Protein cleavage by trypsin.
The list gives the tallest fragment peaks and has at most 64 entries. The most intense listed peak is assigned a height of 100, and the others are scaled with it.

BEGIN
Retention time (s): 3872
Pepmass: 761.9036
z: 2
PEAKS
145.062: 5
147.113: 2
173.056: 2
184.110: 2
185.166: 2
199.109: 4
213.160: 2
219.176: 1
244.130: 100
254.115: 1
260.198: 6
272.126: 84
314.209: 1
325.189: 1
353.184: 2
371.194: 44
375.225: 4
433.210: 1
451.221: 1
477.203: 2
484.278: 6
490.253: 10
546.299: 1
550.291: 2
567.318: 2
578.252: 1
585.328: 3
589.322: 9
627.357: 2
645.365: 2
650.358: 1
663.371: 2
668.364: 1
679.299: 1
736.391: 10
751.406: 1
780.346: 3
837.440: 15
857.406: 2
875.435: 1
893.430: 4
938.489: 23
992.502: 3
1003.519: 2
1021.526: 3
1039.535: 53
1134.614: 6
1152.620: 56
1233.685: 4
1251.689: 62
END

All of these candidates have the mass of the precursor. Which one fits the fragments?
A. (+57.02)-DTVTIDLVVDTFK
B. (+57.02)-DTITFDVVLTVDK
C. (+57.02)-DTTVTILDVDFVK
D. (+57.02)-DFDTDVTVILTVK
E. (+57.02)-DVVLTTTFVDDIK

The answer is E, (+57.02)-DVVLTTTFVDDIK. b and y ions matched to peaks: 2 for A, 2 for B, 2 for C, 2 for D and 16 for E.

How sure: strong
Annotated peaks:
- 145.062: a1
- 147.113: y1
- 173.056: b1
- 185.166: internal VL-CO
- 213.160: internal VL
- 244.130: a2
- 254.115: b2-H2O
- 260.198: y2
- 272.126: b2
- 314.209: internal VLT
- 353.184: b3-H2O
- 371.194: b3
- 375.225: y3
- 451.221: internal TTTF
- 477.203: internal FVDD
- 484.278: b4
- 490.253: y4
- 567.318: b5-H2O
- 585.328: b5
- 589.322: y5
- 668.364: b6-H2O
- 736.391: y6
- 837.440: y7
- 938.489: y8
- 1021.526: y9-H2O
- 1039.535: y9
- 1134.614: y10-H2O
- 1152.620: y10
- 1233.685: y11-H2O
- 1251.689: y11